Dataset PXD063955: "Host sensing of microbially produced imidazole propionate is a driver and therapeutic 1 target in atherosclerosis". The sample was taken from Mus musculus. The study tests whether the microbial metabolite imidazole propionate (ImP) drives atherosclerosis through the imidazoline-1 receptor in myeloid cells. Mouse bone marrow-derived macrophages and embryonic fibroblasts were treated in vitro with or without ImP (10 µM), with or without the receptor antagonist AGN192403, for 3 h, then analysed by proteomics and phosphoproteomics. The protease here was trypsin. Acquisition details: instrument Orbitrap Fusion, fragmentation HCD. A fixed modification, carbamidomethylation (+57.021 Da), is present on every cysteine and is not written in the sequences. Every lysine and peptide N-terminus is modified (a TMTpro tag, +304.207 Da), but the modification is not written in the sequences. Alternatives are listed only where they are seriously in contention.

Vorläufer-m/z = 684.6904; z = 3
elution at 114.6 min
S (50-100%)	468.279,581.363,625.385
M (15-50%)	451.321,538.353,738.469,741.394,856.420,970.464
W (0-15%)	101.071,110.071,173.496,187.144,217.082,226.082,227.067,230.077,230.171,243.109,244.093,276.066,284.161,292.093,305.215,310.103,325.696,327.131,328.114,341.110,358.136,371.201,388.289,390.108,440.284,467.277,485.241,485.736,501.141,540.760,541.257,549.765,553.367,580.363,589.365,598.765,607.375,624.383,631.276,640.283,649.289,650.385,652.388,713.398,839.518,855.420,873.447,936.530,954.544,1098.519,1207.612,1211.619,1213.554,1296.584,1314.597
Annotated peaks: y1 = 451.321, y2 = 538.353, y3 = 625.385, y4 = 738.469, y5 = 839.518, y6 = 954.544, b1 = 468.279, b2 = 581.363, b3 = 741.394, b4 = 856.420, b5 = 970.464, b6 = 1098.519, b7 = 1213.554, b8 = 1314.597, y3-H2O = 607.375, y6-H2O = 936.530, b8-H2O = 1296.584, a1 = 440.284, a2 = 553.367, a3 = 713.398, internal DT = 217.082, internal DN = 230.077, internal NQ = 243.109, internal QD = 244.093, internal CD = 276.066, internal DNQ = 358.136, internal CDN = 390.108, imm(Q) = 101.071, intact tag = 305.215
Peptide: YICDNQDTISSK
Reliability: almost certain, 99%
Formula: C75[13C]14H144N18[15N]4O30S
Theoretical neutral mass: 2051.0491 Da
Error: +0.2 ppm
Share of listed intensity explained: 76%
From protein: Albumin (ALB, P02769)
Precursor neutral mass: 2051.049 Da
Order taken from the database: none